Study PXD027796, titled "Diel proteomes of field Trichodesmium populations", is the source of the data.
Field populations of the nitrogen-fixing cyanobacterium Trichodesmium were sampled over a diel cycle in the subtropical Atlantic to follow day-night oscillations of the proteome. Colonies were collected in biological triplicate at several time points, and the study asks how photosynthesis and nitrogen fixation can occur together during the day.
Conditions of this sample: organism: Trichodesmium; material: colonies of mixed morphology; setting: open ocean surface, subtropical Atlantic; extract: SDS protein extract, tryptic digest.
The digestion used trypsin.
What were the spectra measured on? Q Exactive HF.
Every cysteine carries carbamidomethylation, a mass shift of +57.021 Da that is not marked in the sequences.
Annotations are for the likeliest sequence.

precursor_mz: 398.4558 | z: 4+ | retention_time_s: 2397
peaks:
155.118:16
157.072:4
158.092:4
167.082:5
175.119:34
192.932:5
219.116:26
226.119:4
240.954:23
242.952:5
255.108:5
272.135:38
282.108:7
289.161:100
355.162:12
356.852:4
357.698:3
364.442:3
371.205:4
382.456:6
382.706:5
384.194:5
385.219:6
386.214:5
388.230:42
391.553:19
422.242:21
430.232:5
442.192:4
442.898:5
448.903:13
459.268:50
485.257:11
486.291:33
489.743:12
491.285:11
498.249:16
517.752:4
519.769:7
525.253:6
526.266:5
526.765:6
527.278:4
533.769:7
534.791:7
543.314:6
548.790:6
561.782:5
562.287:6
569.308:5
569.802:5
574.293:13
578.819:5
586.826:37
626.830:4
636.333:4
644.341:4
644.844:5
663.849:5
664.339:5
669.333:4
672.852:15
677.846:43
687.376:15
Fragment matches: y1+ at 175.119, y2+ at 289.161, y3+ at 388.230, y4+ at 459.268, y5+ at 574.293, y6+ at 687.376, y7++ at 422.242, y8++ at 486.291, y9++ at 543.314, y10++ at 586.826, y10+++ at 391.553, y11++ at 644.341, y12++ at 672.852, y12+++ at 448.903, y1-NH3+ at 158.092, y2-NH3+ at 272.135, y3-NH3+ at 371.205, y12-H2O++ at 663.849, y12-NH3++ at 664.339, b4-CH4SO+ at 355.162, b5-CH4SO+ at 442.192, a2+ at 219.116, parent-CH4SO++++ at 382.456, int RLD at 385.219, parent-CH4SO++++ isotope at 382.706, y11++ isotope at 644.844
Match: M(ox)VGDSNKRLDAVNR, probability 99%
Chemical formula: C63H111N23O23S
Monoisotopic mass: 1589.7944 Da
Precursor mass error: -0.2 ppm
Intensity explained: 65%
Bond coverage: 12 of 13
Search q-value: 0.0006